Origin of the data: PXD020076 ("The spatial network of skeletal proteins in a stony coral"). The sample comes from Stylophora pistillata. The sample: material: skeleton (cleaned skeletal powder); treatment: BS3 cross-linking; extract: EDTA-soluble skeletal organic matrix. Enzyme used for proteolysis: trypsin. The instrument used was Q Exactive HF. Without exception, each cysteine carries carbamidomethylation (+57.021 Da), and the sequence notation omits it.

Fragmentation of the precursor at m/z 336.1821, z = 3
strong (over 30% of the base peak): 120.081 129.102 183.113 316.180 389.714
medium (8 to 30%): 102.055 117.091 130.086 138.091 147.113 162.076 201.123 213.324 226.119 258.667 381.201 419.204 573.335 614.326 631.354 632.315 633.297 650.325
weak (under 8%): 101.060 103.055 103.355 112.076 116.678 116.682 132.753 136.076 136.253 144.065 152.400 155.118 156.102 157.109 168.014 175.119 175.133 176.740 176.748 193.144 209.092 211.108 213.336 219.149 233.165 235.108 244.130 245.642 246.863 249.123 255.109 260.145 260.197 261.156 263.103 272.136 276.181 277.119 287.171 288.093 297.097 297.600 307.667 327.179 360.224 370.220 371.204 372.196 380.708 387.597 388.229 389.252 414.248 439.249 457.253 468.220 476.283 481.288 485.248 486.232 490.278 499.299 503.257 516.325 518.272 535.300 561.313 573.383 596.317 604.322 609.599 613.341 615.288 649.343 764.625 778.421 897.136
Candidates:
* EVFDRVNK [0.99]
Modifications: none; Formula: C44H71N13O14; Monoisotopic mass: 1005.5243 Da; Error: +0.1 ppm; Cleavages seen: 7 of 7; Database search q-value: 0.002; Neutral mass: 1005.524 Da
Peaks accounted for: 102.055: a(1), 120.081: imm. F, 129.102: y(1)-H2O, 130.086: y(1)-NH3, 147.113: y(1), 201.123: a(2), 211.108: b(2)-H2O, 235.108: internal-FD-CO, 244.130: y(2)-NH3, 258.667: y(4)^2+, 260.145: y(6)^3+, 261.156: y(2), 263.103: internal-FD, 272.136: internal-DR, 307.667: y(5)-NH3^2+, 316.180: y(5)^2+, 360.224: y(3), 370.220: internal-RVN, 371.204: internal-DRV, 380.708: y(6)-H2O^2+, 381.201: y(6)-NH3^2+, 389.714: y(6)^2+, 419.204: internal-FDR, 439.249: y(7)^2+, 485.248: internal-DRVN, 499.299: y(4)-NH3, 516.325: y(4), 518.272: internal-VFDR, 613.341: y(5)-H2O, 614.326: y(5)-NH3, 631.354: y(5), 778.421: y(6)